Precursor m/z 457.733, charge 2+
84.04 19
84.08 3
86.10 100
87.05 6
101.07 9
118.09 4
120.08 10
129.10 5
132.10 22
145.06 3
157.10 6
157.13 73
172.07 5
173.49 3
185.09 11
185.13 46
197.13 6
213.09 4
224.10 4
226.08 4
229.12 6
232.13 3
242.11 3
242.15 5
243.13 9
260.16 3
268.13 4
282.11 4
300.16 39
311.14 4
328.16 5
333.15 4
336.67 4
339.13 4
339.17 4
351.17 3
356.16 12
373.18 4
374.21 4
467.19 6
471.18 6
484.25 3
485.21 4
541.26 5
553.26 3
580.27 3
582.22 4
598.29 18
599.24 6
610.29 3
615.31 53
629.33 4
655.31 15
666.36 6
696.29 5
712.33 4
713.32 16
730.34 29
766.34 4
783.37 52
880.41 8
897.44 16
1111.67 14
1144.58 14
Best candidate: ALDPSGNQL (99%)
Molecular formula: C38H63N11O15 | Matched intensity: 76% | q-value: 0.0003 | From protein: Semaphorin-5B (SEMA5B, Q9P283) | Location: 130-138
Ion assignments: 86.10 = imm(L/I); 157.13 = a2; 615.31 = y6; 783.37 = b8; 185.13 = b2; 300.16 = b3; 730.34 = y7; 132.10 = y1; 84.04 = imm(Q-NH3); 598.29 = y6-NH3; 713.32 = y7-NH3; 655.31 = b7; 356.16 = internal-PSGN; 185.09 = internal-PS; 243.13 = y2-NH3; 101.07 = imm(Q); 87.05 = imm(N); 229.12 = internal-LD; 157.10 = internal-PS-CO; 242.15 = y2-H2O; 172.07 = internal-GN; 541.26 = b6; 712.33 = y7-H2O; 213.09 = internal-DP; 766.34 = b8-NH3; 224.10 = internal-PSG-H2O; 374.21 = y3; 260.16 = y2; 145.06 = internal-SG; 484.25 = b5; 242.11 = internal-PSG

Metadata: The sample derives from Homo sapiens. There was no protease digestion in this experiment. The data come from Orbitrap Fusion.